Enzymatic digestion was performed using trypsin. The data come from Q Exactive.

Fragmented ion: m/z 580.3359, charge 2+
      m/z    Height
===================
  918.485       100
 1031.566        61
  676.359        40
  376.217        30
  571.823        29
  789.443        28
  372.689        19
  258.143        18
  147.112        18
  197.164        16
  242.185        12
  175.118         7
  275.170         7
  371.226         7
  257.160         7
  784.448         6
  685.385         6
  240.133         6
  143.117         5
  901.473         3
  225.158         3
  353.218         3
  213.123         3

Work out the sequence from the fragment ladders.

Given a precursor m/z of 580.3359 and a charge of 2+, the neutral mass equals 1158.657 Da.

Stepping through the y ions from the C-terminus, beginning from water plus a proton (19.018):
y1 147.112: +128.094 = K
y2 275.170: +128.058 = Q
y3 376.217: +101.047 = T
y? 676.359: +300.142 = a gap that could be H + Y, or N + W
y? 789.443: +113.084 = L/I
y? 918.485: +129.042 = perhaps E
y? 1031.566: +113.081 = L/I
Intact peptide (MH+) less the final y ion: 128.10 = K

b ions read from the N-terminal end; the starting point is a proton (1.007):
b2 242.185: +241.178 = a gap that could be K + L/I
b3 371.226: +129.041 = perhaps E
b? 685.385: +314.159 = a gap that could be K + W
b? 784.448: +99.063 = V
What remains between the final b ion and the whole peptide (MH+, less water)? 357.21 = a stretch that the mass alone does not identify

Given the precursor mass, the b ion at 685.385 and the y ion at 676.359 break bonds that are 201.07 apart: a gap that could be N + S

What the steps support is KL{129.041}L{201.07}VTQK; they leave the rest open. L is written for L/I.

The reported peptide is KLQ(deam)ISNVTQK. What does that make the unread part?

Q(deam) accounts for the 129.041 gap (calc. 129.043).
SN accounts for the 201.07 gap (calc. 201.075).
Whole peptide: calculated 1158.661 Da, measured 1158.657.

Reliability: 0.99
Fragment ions: y(8) = 918.485; y(9) = 1031.566; y(6) = 676.359; y(3) = 376.217; precursor-NH3^2 = 571.823; y(7) = 789.443; y(2)-NH3 = 258.143; y(1) = 147.112; b(2) = 242.185; y(2) = 275.170; b(3) = 371.226; y(2)-H2O = 257.160; b(7) = 784.448; b(6) = 685.385; b(2)-NH3 = 225.158; b(3)-H2O = 353.218